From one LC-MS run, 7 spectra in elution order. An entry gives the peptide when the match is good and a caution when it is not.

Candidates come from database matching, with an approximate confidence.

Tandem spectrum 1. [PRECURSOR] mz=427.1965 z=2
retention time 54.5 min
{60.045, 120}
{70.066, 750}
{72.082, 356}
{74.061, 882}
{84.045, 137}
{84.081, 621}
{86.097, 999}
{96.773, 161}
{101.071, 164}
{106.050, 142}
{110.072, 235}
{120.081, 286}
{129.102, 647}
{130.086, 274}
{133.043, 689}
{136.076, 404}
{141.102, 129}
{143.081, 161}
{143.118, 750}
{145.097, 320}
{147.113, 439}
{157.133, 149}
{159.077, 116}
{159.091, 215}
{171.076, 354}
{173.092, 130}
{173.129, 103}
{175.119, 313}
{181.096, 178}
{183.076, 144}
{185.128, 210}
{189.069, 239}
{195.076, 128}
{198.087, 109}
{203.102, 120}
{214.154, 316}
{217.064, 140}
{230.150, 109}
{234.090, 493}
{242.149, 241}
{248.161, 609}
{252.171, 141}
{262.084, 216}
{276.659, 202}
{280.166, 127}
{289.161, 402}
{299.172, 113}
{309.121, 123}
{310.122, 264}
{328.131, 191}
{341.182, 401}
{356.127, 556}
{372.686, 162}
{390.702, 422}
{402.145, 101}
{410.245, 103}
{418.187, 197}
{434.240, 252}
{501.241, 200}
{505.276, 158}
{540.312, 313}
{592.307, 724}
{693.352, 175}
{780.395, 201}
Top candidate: C(+57.02)TSAWTK
Confidence: 99%
Precursor neutral mass: 852.378 Da | Residues whose order the peaks leave open: none
Fragment annotation:
m/z 60.045: Imm-S
m/z 74.061: Imm-T
m/z 84.081: Imm-K-NH3
m/z 129.102: y1-H2O+
m/z 130.086: y1-NH3+
m/z 133.043: a1+
m/z 147.113: y1+
m/z 159.091: Imm-W
m/z 230.150: y2-H2O+
m/z 234.090: a2+
m/z 248.161: y2+
m/z 262.084: b2+
m/z 402.145: b4-H2O+
m/z 418.187: p-H2O++
m/z 434.240: y3+
m/z 505.276: y4+
m/z 592.307: y5+
m/z 693.352: y6+

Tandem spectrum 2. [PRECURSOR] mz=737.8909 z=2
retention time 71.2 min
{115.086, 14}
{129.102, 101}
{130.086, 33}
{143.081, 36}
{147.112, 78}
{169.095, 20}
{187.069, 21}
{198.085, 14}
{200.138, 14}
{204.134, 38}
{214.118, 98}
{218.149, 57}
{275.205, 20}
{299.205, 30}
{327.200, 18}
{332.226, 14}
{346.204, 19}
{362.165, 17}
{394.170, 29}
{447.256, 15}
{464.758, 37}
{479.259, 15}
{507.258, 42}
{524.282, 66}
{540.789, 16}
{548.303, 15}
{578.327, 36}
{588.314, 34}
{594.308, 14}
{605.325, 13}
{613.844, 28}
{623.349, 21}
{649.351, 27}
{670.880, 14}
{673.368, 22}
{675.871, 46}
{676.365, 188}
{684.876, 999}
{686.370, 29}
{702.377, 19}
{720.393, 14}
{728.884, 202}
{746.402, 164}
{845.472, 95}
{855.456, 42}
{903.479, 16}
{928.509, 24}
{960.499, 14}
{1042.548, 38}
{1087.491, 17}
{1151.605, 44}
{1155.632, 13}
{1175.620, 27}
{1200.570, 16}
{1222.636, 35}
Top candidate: EGISKDE(+57.02)AEALKK
Confidence: 35%
Also possible: EGISKDEAE(+57.02)ALKK (prob. 35%); other (prob. 30%)
Localization is not certain.
Precursor neutral mass: 1473.767 Da
Fragment annotation (first sequence):
m/z 129.102: y1-H2O+
m/z 130.086: y1-NH3+
m/z 147.112: y1+
m/z 187.069: b2+
m/z 275.205: y2+
m/z 588.314: y10++
m/z 673.368: y12++
m/z 728.884: p-H2O++
m/z 845.472: y7+
m/z 960.499: y8+
m/z 1087.491: b10+
m/z 1175.620: y10+
m/z 1200.570: b11+

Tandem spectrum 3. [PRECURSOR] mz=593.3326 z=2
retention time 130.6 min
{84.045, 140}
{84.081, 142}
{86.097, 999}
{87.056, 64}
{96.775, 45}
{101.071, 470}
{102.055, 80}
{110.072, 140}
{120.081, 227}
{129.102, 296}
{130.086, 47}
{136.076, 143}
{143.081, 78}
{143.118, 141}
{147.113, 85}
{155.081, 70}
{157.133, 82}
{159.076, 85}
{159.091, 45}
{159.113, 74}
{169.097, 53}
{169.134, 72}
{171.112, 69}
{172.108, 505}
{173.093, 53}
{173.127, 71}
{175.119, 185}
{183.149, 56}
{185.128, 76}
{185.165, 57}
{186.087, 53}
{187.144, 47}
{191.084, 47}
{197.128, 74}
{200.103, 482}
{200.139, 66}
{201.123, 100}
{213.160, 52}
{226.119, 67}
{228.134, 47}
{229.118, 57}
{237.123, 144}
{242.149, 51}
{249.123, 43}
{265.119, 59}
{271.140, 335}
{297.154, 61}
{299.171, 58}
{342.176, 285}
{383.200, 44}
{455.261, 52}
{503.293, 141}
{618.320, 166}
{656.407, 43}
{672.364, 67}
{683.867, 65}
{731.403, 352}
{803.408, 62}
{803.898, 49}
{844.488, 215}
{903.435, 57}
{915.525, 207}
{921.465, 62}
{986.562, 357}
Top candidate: (+57.02)-AAAAILDLQSR
Confidence: 65%
Also possible: other (prob. 35%)
Precursor neutral mass: 1184.651 Da
Fragment annotation:
m/z 84.045: Imm-Q-NH3
m/z 86.097: Imm-L/I
m/z 101.071: a1+
m/z 143.081: int(AA)
m/z 157.133: int(AI-CO)
m/z 172.108: a2+
m/z 175.119: y1+
m/z 185.128: int(AI)
m/z 200.103: b2+
m/z 201.123: int(LD-CO)
m/z 229.118: int(LD)
m/z 242.149: int(LQ)
m/z 271.140: b3+
m/z 342.176: b4+
m/z 455.261: b5+
m/z 503.293: y4+
m/z 618.320: y5+
m/z 731.403: y6+
m/z 844.488: y7+
m/z 915.525: y8+
m/z 986.562: y9+

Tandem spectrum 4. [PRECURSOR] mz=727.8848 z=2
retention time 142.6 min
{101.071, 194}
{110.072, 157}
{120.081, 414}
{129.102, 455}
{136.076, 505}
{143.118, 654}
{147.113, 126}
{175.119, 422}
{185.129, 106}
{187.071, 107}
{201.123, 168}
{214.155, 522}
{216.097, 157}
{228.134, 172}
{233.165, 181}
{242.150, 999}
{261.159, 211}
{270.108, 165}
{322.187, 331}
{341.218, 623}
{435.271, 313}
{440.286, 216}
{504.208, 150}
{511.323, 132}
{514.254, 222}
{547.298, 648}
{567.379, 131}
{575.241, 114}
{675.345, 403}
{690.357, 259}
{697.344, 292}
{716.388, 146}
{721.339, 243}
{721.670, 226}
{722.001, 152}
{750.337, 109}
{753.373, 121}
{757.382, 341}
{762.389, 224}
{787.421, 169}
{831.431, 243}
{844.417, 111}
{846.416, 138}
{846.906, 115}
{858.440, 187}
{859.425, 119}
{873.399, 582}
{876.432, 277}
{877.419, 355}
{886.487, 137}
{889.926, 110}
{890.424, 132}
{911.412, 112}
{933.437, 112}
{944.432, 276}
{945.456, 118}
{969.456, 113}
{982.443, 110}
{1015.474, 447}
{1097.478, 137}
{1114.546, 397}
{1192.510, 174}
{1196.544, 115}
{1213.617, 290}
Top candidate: (+57.02)-LAVVAAPFDHMAR
Confidence: 60%
Also possible: other (prob. 40%)
Precursor neutral mass: 1453.755 Da
Fragment annotation:
m/z 110.072: Imm-H
m/z 120.081: Imm-F
m/z 143.118: a1+
m/z 175.119: y1+
m/z 214.155: a2+
m/z 242.150: b2+
m/z 341.218: b3+
m/z 440.286: b4+
m/z 511.323: b5+
m/z 514.254: y4+
m/z 873.399: y7+
m/z 944.432: y8+
m/z 1015.474: y9+
m/z 1114.546: y10+
m/z 1213.617: y11+

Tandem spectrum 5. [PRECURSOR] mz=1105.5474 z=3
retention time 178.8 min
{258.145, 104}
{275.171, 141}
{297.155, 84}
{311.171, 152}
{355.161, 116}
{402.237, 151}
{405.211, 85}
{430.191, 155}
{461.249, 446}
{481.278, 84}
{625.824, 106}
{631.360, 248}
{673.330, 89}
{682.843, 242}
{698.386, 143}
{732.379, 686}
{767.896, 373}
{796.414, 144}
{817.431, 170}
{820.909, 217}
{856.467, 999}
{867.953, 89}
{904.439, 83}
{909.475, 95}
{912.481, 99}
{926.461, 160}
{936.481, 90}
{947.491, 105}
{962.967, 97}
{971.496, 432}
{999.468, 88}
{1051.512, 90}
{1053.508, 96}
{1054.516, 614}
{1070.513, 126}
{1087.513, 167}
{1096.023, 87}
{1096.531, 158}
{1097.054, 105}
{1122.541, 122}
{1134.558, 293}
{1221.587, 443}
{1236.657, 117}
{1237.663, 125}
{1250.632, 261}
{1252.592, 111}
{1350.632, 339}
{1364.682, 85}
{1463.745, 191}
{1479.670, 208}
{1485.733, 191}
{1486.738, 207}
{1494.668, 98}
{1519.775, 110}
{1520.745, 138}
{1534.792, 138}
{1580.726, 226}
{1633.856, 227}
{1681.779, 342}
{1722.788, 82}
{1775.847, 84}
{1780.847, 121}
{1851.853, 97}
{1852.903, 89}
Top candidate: unidentified
Precursor neutral mass: 3313.620 Da

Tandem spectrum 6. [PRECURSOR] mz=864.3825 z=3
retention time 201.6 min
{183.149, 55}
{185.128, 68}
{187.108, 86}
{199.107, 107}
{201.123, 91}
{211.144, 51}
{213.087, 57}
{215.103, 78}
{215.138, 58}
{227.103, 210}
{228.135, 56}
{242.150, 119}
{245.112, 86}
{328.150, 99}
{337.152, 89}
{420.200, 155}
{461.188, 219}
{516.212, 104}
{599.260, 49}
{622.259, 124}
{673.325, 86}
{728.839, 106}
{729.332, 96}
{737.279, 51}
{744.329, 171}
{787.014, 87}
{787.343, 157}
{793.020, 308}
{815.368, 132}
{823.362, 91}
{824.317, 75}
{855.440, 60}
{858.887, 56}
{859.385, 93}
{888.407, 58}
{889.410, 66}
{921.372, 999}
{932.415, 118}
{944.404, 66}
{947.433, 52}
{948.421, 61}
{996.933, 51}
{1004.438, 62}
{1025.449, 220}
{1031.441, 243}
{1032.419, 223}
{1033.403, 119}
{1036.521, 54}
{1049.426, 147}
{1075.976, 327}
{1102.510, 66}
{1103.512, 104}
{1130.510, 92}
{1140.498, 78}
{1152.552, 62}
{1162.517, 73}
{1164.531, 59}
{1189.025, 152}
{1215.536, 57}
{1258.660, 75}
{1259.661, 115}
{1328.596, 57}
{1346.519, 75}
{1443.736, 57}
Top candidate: unassigned
Precursor neutral mass: 2590.126 Da

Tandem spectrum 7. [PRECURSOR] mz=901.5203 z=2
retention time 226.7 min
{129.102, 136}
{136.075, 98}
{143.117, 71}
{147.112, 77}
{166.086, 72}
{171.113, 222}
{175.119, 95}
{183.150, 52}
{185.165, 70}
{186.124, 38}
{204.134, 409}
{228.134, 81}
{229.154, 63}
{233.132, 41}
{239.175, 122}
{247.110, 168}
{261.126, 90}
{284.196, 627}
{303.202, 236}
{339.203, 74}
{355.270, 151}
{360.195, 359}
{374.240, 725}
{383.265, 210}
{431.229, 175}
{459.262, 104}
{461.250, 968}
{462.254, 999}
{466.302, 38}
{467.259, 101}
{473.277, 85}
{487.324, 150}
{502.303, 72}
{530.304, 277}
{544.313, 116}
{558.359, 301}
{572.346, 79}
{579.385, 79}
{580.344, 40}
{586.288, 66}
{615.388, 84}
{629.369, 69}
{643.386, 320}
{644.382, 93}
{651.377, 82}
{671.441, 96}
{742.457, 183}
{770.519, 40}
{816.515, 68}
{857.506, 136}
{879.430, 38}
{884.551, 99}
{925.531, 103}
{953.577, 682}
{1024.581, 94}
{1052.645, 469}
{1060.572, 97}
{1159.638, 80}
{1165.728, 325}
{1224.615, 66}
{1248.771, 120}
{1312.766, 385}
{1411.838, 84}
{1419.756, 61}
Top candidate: VALVM(+31.99)IVC(+57.02)NVIAIAVGK
Confidence: 85%
Also possible: other (prob. 15%)
Precursor neutral mass: 1801.026 Da | Residues whose order the peaks leave open: V1-A2, M5-C8
Fragment annotation:
m/z 129.102: y1-H2O+
m/z 143.117: a2+
m/z 147.112: y1+
m/z 171.113: b2+
m/z 186.124: y2-H2O+
m/z 204.134: y2+
m/z 228.134: int(AVG)
m/z 284.196: b3+
m/z 303.202: y3+
m/z 355.270: a4+
m/z 374.240: y4+
m/z 383.265: b4+
m/z 487.324: y5+
m/z 558.359: y6+
m/z 671.441: y7+
m/z 770.519: y8+
m/z 884.551: y9+
m/z 1419.756: y13+

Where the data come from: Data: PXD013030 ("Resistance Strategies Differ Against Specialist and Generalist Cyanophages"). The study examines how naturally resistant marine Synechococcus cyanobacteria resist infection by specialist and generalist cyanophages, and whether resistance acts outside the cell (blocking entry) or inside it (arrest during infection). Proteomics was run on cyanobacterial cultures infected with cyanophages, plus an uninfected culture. Experimental condition: organism: Synechococcus; treatment: cyanophage infection. Enzyme used for proteolysis: trypsin. Spectra were recorded on Q Exactive using HCD fragmentation.